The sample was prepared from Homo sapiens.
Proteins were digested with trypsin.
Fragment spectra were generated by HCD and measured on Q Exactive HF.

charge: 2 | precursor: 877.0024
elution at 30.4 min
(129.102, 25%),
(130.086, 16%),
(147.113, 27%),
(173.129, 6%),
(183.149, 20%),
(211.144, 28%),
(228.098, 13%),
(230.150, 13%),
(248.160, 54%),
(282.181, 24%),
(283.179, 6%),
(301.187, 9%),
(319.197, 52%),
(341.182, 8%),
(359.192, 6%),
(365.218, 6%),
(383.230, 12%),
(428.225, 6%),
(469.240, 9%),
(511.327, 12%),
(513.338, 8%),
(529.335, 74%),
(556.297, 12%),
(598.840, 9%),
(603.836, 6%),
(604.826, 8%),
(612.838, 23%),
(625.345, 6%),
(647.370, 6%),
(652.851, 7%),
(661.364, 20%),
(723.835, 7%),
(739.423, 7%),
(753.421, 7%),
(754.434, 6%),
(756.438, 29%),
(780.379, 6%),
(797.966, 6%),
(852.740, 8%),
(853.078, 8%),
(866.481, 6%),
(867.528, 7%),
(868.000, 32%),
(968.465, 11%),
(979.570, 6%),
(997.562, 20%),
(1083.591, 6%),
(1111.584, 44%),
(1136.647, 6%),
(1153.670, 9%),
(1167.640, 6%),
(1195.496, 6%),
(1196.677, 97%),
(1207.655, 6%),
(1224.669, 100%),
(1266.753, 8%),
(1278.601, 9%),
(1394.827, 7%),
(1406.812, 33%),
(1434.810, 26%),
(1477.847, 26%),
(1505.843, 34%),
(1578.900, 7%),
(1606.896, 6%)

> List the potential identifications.
GTSLQIRPSGNLPLATK
Certainty: 99%

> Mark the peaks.
1224.669 = b12 | 1196.677 = a12 | 529.335 = y5 | 248.160 = y2 | 319.197 = y3 | 1111.584 = b11 | 1505.843 = b15 | 1406.812 = a14 | 868.000 = prec-H2O^2 | 756.438 = b7 | 211.144 = internal-LP | 147.113 = y1 | 1434.810 = b14 | 1477.847 = a15 | 129.102 = y1-H2O | 282.181 = internal-PLA | 612.838 = b12^2 | 661.364 = b13^2 | 183.149 = internal-LP-CO | 130.086 = y1-NH3 | 228.098 = b3-H2O | 230.150 = y2-H2O | 511.327 = y5-H2O | 383.230 = internal-PLAT | 556.297 = b11^2 | 1153.670 = y11 | 301.187 = y3-H2O | 469.240 = b5-H2O | 1266.753 = y12 | 341.182 = b4-H2O | 753.421 = b15^2 | 1578.900 = a16 | 652.851 = b13-NH3^2 | 1606.896 = b16 | 359.192 = b4 | 1083.591 = a11 | 603.836 = b12-H2O^2 | 797.966 = y15^2 | 1136.647 = y11-NH3